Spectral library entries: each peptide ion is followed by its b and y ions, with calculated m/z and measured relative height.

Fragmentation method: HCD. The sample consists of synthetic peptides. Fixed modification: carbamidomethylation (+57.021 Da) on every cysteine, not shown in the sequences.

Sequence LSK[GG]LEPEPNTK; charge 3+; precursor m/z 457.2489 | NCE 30
[147.11, 5] [y1]
[201.12, 6] [b2]
[230.13, 5] [y4^2]
[248.16, 7] [y2]
[278.68, 1] [b4^2]
[343.18, 39] [y6^2]
[362.20, 6] [y3]
[391.72, 2] [b6^2]
[443.26, 13] [b3]
[459.26, 100] [y4]
[464.24, 1] [y8^2]
[556.35, 8] [b4]
[588.30, 7] [y5]
[628.83, 3] [y10^2]
[685.35, 52] [y6]
[814.39, 2] [y7]
[927.48, 3] [y8]

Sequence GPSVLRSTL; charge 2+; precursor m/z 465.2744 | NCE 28
[132.10, 8] [y1]
[155.08, 30] [b2]
[233.15, 4] [y2]
[242.11, 20] [b3]
[320.18, 1] [y3]
[341.18, 5] [b4]
[399.73, 2] [b8^2]
[436.76, 24] [y8^2]
[476.28, 22] [y4]
[589.37, 84] [y5]
[610.37, 6] [b6]
[688.44, 35] [y6]
[697.40, 3] [b7]
[775.47, 100] [y7]
[798.45, 8] [b8]

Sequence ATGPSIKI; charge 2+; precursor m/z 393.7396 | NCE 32
[132.10, 18] [y1]
[173.09, 48] [b2]
[260.20, 100] [y2]
[279.19, 69] [y5^2]
[307.70, 10] [y6^2]
[358.22, 2] [y7^2]
[373.28, 20] [y3]
[460.31, 37] [y4]
[557.37, 36] [y5]
[614.39, 75] [y6]
[655.38, 1] [b7]
[715.43, 16] [y7]

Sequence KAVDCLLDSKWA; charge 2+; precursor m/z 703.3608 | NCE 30
[200.14, 19] [b2]
[276.13, 100] [y2]
[299.21, 30] [b3]
[404.23, 15] [y3]
[414.23, 45] [b4]
[491.26, 36] [y4]
[565.80, 6] [b10^2]
[574.27, 15] [b5]
[606.29, 15] [y5]
[658.84, 81] [b11^2]
[687.35, 42] [b6]
[719.37, 11] [y6]
[800.43, 62] [b7]
[915.46, 100] [b8]
[992.49, 9] [y8]
[1002.49, 62] [b9]
[1107.51, 13] [y9]
[1130.59, 91] [b10]
[1206.58, 11] [y10]
[1277.62, 9] [y11]

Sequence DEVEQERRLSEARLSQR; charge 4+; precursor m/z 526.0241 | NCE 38
[175.12, 24] [y1]
[195.61, 2] [y3^2]
[245.08, 41] [b2]
[303.18, 3] [y2]
[344.15, 5] [b3]
[365.72, 100] [y6^2]
[390.21, 19] [y3]
[405.90, 10] [y10^3]
[430.24, 2] [y7^2]
[457.94, 34] [y11^3]
[473.19, 2] [b4]
[473.76, 7] [y8^2]
[500.95, 1] [y12^3]
[503.29, 20] [y4]
[530.30, 13] [y9^2]
[533.60, 9] [b13^3]
[543.64, 5] [y13^3]
[586.65, 9] [y14^3]
[619.67, 23] [y15^3]
[621.81, 3] [b10^2]
[642.99, 5] [b16^3]
[686.33, 21] [b11^2]
[721.85, 2] [b12^2]

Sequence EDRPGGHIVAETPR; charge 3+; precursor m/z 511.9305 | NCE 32
[175.12, 3] [y1]
[272.17, 4] [y2]
[373.22, 12] [y3]
[375.17, 93] [b7^2]
[401.18, 3] [b3]
[431.71, 34] [b8^2]
[461.76, 2] [y8^2]
[481.25, 13] [b9^2]
[502.26, 17] [y4]
[516.76, 5] [b10^2]
[567.31, 4] [y11^2]
[573.30, 79] [y5]
[581.29, 2] [b11^2]
[612.27, 17] [b6]
[672.37, 100] [y6]
[749.33, 74] [b7]
[785.45, 19] [y7]
[862.42, 4] [b8]

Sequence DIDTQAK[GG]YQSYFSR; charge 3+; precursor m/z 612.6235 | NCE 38
[175.12, 30] [y1]
[229.12, 40] [b2]
[262.15, 24] [y2]
[344.15, 15] [b3]
[409.22, 41] [y3]
[445.19, 8] [b4]
[572.28, 35] [y4]
[589.28, 2] [b9^2]
[644.29, 7] [b6]
[659.31, 100] [y5]
[787.37, 53] [y6]
[804.38, 2] [y12^2]
[886.43, 2] [b7]
[950.44, 65] [y7]
[1177.55, 2] [b9]
[1192.57, 12] [y8]
[1263.61, 14] [y9]
[1391.67, 2] [y10]

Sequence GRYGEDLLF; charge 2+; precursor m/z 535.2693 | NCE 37
[166.09, 27] [y1]
[214.13, 2] [b2]
[279.17, 5] [y2]
[396.19, 1] [b7^2]
[563.26, 5] [b5]
[678.28, 100] [b6]
[791.37, 37] [b7]
[904.45, 9] [b8]

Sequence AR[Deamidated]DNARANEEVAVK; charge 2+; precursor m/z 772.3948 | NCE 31
[147.11, 95] [y1]
[246.18, 91] [y2]
[317.22, 100] [y3]
[416.29, 41] [y4]
[500.23, 43] [b9^2]
[564.76, 53] [b10^2]
[614.29, 64] [b11^2]
[756.37, 14] [b7]
[859.45, 23] [y8]
[1128.50, 91] [b10]
[1227.57, 43] [b11]
[1298.61, 64] [b12]
[1397.68, 23] [b13]

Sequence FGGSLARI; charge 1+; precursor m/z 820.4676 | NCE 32
[262.12, 15] [b3]
[288.20, 15] [y2]
[349.15, 42] [b4]
[359.24, 13] [y3]
[462.23, 29] [b5]
[472.32, 10] [y4]
[533.27, 26] [b6]
[616.38, 8] [y6]
[673.40, 6] [y7]
[689.37, 100] [b7]

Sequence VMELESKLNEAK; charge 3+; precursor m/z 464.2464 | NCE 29
[147.11, 22] [y1]
[218.15, 29] [y2]
[231.12, 19] [b2]
[360.16, 5] [b3]
[395.23, 16] [y7^2]
[459.75, 10] [y8^2]
[461.24, 11] [y4]
[516.29, 46] [y9^2]
[574.32, 21] [y5]
[580.81, 72] [y10^2]
[646.33, 100] [y11^2]
[702.41, 7] [y6]
[789.45, 37] [y7]
[918.49, 33] [y8]
[1031.57, 17] [y9]
[1160.62, 4] [y10]